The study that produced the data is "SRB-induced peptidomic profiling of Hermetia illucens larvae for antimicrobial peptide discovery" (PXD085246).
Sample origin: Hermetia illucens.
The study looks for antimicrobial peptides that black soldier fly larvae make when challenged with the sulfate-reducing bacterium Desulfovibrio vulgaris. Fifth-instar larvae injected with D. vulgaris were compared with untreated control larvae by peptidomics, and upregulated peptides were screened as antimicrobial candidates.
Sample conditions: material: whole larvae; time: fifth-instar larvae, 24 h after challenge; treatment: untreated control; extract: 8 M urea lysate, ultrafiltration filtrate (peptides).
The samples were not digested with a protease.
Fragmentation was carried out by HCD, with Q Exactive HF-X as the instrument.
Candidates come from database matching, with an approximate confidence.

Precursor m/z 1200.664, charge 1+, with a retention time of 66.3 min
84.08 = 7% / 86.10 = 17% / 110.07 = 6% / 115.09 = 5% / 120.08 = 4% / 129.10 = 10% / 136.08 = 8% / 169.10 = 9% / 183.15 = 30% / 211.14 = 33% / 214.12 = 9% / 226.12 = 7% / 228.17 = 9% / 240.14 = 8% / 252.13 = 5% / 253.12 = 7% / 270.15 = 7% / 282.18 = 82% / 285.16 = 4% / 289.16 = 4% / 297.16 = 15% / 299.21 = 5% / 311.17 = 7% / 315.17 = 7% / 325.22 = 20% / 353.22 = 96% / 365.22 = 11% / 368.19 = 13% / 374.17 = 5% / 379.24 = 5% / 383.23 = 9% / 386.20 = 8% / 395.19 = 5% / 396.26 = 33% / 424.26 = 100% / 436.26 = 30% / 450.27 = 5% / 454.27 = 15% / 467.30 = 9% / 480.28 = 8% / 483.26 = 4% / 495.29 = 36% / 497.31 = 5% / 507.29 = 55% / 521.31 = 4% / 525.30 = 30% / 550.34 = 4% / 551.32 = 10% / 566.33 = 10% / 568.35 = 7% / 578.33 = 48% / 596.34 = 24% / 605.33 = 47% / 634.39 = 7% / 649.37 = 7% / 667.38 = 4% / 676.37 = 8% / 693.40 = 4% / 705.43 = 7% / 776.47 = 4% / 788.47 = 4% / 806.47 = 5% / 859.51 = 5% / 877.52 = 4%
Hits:
#1 TAPIAAAPLAAAY (confident, 99%)
Modified residues: none
Monoisotopic mass: 1199.6550 Da
Explained intensity: 61%
Backbone bonds with an ion: 8 of 12
Species: Hermetia illucens
Observed mass: 1199.657 Da
Residues the ladder does not order: T1-P3, P8-L9, A12-Y13
Fragment assignments:
imm L/I	86.10
imm Y	136.08
internal AAA	214.12
internal AAP	240.14
y2	253.12
b3	270.15
internal API	282.18
internal AAAP	311.17
internal APIA	353.22
b4	383.23
y4	395.19
internal PIAAA	424.26
b5	454.27
a6	497.31
b6-H2O	507.29
internal PIAAAP	521.31
b6	525.30
a7	568.35
b7-H2O	578.33
b7	596.34
y6	605.33
y7	676.37
b9-H2O	788.47
b9	806.47
b10-H2O	859.51
b10	877.52